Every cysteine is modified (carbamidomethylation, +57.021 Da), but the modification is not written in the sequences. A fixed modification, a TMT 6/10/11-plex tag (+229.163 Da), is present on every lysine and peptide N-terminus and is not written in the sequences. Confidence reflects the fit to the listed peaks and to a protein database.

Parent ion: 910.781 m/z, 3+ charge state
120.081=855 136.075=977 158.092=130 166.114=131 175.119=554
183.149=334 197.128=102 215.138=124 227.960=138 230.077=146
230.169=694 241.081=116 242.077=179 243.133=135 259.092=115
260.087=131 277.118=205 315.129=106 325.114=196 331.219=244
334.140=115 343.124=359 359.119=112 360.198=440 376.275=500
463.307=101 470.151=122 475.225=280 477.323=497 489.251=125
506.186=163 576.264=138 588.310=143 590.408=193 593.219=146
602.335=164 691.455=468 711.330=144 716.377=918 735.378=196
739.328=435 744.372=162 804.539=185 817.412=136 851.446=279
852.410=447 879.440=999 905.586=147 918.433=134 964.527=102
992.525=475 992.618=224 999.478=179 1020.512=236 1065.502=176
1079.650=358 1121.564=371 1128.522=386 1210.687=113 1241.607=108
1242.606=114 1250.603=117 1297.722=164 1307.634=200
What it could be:
1. ECGYLFELLQSEEVTEQDRR [high]
Chemical formula: C114[13C]4H185N30[15N]O41S
Monoisotopic mass: 2729.3169 Da
Bonds covered: 8 of 19
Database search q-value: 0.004
Source protein: Melanization protease 1 (MP1, A0A126GUP6)
Position in protein: 44-63
Precursor neutral mass: 2729.321 Da
Order taken from the database: E1-G3, L9-D18
Identified fragments: [(120.08, "imm(F)"), (136.08, "imm(Y)"), (158.09, "y1-NH3"), (166.11, "y2^2"), (175.12, "y1"), (230.17, "tag ion"), (331.22, "y2"), (576.26, "b3"), (711.33, "a4"), (739.33, "b4"), (852.41, "b5"), (999.48, "b6"), (1128.52, "b7"), (1241.61, "b8"), (1242.61, "b8 isotope")]

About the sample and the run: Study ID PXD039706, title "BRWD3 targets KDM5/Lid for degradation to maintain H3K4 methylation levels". In terms of species, the sample is from Drosophila melanogaster. Sample details: material: embryos; time: 18-24 h after egg laying; extract: anti-HA immunoprecipitation; mixed conditions: BRWD3-HA IP and Oregon-R control IP, 3 replicates each. The protein sample was treated with trypsin for digestion. Mass spectrometer Orbitrap Fusion, fragmentation HCD.